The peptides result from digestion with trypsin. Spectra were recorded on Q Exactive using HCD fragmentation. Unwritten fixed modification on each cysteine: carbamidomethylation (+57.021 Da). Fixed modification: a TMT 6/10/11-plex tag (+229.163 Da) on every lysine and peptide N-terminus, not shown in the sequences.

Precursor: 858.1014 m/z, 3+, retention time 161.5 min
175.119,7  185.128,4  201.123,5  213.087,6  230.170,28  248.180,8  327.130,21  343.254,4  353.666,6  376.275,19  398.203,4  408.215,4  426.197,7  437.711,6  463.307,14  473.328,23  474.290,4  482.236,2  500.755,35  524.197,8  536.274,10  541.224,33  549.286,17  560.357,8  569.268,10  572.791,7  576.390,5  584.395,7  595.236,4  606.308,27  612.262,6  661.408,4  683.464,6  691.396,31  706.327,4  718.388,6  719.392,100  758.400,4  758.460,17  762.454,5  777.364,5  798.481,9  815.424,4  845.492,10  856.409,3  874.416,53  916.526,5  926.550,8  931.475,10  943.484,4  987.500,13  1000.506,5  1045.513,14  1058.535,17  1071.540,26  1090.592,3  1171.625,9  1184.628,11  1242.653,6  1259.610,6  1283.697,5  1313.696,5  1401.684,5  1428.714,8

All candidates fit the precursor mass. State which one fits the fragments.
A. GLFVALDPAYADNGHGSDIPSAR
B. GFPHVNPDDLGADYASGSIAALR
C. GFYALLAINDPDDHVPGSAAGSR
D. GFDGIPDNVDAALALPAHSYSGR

D; GFDGIPDNVDAALALPAHSYSGR. b and y ions with a match: 1 for A, 2 for B, 1 for C and 21 for D.

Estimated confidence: 99%
Fragment annotation:
ion	m/z
y1	175.119
internal AL	185.128
internal PD	213.087
intact tag	230.170
internal PDN	327.130
y6++	353.666
internal PDNV	426.197
y8++	437.711
y4	482.236
internal PDNVD	541.224
b3	549.286
y5	569.268
b4	606.308
internal PDNVDA	612.262
a5	691.396
y6	706.327
b5	719.392
y7	777.364
y8-H2O	856.409
y8	874.416
b7	931.475
y9	987.500
b8	1045.513
y10	1058.535
y11	1171.625
y12	1242.653
b10	1259.610
y13	1313.696
b12	1401.684
y14	1428.714